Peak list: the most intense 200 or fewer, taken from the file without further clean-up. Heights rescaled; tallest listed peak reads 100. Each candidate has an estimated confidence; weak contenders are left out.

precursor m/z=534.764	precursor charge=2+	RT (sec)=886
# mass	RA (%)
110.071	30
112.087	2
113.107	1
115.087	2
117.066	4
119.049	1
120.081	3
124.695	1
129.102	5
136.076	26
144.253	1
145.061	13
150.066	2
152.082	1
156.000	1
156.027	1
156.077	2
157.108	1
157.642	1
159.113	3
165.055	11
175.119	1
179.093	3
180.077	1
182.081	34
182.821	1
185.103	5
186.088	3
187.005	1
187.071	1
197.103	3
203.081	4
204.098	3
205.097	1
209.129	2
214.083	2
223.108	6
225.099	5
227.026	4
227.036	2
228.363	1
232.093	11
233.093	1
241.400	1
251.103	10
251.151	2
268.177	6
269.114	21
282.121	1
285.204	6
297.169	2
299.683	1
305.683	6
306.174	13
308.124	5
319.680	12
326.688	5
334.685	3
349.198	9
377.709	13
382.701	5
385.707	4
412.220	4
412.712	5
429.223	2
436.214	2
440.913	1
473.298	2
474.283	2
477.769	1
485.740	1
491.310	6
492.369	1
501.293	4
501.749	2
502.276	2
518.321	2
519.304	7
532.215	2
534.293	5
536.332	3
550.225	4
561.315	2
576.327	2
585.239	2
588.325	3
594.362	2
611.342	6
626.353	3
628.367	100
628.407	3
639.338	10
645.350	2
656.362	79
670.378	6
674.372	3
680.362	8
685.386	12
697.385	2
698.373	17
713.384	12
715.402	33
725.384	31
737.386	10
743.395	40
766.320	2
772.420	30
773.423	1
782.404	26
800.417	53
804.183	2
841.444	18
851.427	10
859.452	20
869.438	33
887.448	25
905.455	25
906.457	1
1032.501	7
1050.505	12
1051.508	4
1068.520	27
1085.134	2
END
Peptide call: KRFSHSGSY 99%
Calculated mass: 1067.5148 Da; Bond coverage: 6 of 8; Precursor neutral mass: 1067.513 Da
Interpreted peaks:
  110.07 imm. H
  112.09 imm. R-NH3
  117.07 int. SG-CO
  120.08 imm. F
  136.08 imm. Y
  145.06 int. SG
  182.08 y1
  197.10 int. SH-CO
  214.08 int. SGS-H2O
  225.10 int. SH
  232.09 int. SGS
  251.10 y2-H2O
  251.15 b4-H2O(2+)
  268.18 b2-NH3
  269.11 y2
  282.12 int. HSG
  285.20 b2
  308.12 y3-H2O
  319.68 b5-H2O(2+)
  491.31 a4
  501.29 b4-H2O
  502.28 b4-NH3
  519.30 b4
  532.22 y5-H2O
  550.23 y5
  628.37 a5
  639.34 b5-NH3
  656.36 b5
  715.40 a6
  725.38 b6-H2O
  743.40 b6
  766.32 y7-H2O
  772.42 a7
  773.42 a7+i
  782.40 b7-H2O
  800.42 b7
  859.45 a8
  869.44 b8-H2O
  887.45 b8
  1068.52 precursor

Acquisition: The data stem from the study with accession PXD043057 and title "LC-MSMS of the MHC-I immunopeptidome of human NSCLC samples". Sample: Homo sapiens. Digestion: none; peptides measured without protease treatment. The data come from orbitrap.